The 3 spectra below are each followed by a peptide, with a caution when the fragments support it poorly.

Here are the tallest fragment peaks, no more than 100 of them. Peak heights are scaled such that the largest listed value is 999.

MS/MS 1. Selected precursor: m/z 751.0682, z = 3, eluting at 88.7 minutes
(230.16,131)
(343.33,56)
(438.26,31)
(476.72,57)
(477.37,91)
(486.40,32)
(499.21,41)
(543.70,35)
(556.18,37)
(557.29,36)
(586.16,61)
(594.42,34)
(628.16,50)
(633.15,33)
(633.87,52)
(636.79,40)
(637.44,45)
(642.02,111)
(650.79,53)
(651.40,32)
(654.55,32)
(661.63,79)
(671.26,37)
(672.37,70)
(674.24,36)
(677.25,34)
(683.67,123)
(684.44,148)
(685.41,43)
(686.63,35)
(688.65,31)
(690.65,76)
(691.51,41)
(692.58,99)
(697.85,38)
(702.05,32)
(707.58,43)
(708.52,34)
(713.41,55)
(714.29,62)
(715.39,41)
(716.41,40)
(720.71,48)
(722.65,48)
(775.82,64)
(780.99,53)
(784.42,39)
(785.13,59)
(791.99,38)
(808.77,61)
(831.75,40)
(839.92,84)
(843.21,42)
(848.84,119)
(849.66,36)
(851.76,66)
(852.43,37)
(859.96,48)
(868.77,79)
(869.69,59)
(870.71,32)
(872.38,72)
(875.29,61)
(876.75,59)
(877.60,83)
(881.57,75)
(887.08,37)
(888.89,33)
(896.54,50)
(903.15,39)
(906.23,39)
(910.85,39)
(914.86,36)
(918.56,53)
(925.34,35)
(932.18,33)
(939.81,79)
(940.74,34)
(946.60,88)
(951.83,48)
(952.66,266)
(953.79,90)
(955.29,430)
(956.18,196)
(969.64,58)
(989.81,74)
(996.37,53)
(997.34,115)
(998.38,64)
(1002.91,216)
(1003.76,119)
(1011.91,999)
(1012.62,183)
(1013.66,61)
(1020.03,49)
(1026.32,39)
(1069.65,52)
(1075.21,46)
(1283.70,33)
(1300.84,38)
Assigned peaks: 343.33 y3+ +LPN, 684.44 y7+, 969.64 y10+ +TIA, 1069.65 b9+, 642.02 b12++ +GGV, 692.58 b13++ +T, 848.84 b16++ +IAQ, 955.29 b19++ +GGV, 952.66 y10-NH3+, 683.67 b13-H2O++, 230.16 y2+ or b2+, 839.92 b16-H2O++ or b16-NH3++, 1011.91 y20++ or b20++, 685.41 y7+ isotope, 953.79 y10-NH3+ isotope
Best candidate: NDEELNKLLGGVTIAQGGVLPN (0.99)

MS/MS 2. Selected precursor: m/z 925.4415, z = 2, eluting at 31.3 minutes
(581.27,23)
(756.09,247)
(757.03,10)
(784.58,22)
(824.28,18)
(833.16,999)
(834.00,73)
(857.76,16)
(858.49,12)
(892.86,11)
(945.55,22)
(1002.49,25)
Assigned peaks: 581.27 y5+, 945.55 y9+, 756.09 y15++, 784.58 y16++ +G, 833.16 y17++ +P
Best candidate: GQPGP[Oxidation]P[Oxidation]GPQGPPGIGYEGR (0.10); alternatively GQPGPP[Oxidation]GP[Oxidation]QGPPGIGYEGR (0.10); alternatively GQP[Oxidation]GPP[Oxidation]GPQGPPGIGYEGR (0.10); alternatively another sequence or form (0.70)
Positional isomers that this scan does not fully resolve.

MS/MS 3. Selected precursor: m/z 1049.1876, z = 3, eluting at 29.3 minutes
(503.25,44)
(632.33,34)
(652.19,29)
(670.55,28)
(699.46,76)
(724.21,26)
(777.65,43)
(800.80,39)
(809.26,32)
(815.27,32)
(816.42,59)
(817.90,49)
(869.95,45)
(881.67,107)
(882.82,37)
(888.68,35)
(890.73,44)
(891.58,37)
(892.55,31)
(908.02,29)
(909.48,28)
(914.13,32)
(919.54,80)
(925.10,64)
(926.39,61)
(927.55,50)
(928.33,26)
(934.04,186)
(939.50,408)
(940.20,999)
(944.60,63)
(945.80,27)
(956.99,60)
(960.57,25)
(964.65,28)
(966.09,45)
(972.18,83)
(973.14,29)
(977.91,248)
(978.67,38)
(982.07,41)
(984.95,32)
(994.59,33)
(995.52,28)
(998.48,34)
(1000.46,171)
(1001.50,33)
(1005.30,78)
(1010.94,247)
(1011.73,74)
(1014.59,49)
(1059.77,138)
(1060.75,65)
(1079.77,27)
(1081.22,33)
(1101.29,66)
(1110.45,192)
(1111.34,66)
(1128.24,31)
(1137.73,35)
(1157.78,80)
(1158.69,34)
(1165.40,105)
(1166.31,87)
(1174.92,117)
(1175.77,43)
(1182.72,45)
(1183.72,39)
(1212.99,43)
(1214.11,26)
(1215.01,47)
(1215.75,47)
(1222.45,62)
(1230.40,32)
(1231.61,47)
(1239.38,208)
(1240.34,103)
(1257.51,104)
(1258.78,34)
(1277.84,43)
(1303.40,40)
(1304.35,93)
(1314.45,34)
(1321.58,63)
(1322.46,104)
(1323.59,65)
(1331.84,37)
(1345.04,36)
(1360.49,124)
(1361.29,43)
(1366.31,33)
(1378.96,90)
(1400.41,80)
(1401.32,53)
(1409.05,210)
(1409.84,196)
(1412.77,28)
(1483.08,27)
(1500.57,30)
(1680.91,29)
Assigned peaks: 503.25 y4+, 632.33 y5+ +E, 816.42 y7+ +LA, 944.60 y8+ +Q, 1182.72 y10+ +TH, 1412.77 y12+ +TE, 1110.45 y20++, 1174.92 y21++ +E, 1239.38 y22++ +E, 1360.49 y25++ +GGK, 1409.05 y26++ +P, 940.20 y26+++, 977.91 y27+++ +N, 1010.94 y28+++ +V, 926.39 b9+, 817.90 b16++, 1257.51 b24++, 1322.46 b25++ +E, 1378.96 b26++ +L, 919.54 b26+++, 1000.46 b28+++ +NE, 1400.41 y26-H2O++, 1165.40 b22++ or y10-NH3+, 1183.72 y10+ isotope
Best candidate: DVNPGGKEETPGQ[Deamidated]RPAVTETHQLAELNEK (0.40); alternatively DVN[Deamidated]PGGKEETPGQRPAVTETHQLAELNEK (0.25); alternatively DVNPGGKEETPGQRPAVTETHQLAELNEK with an M+1 precursor (0.10); alternatively another sequence or form (0.25)

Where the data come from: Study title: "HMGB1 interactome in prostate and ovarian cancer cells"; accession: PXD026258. Derived from Homo sapiens. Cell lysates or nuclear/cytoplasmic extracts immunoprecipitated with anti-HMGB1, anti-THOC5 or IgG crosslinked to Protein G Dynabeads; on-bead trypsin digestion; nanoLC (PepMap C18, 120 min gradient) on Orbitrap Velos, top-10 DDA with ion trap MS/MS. Peptides were produced with trypsin as the protease. Instrument and fragmentation method: LTQ Orbitrap Velos, CID. Fragment m/z values are accurate only to about 0.5.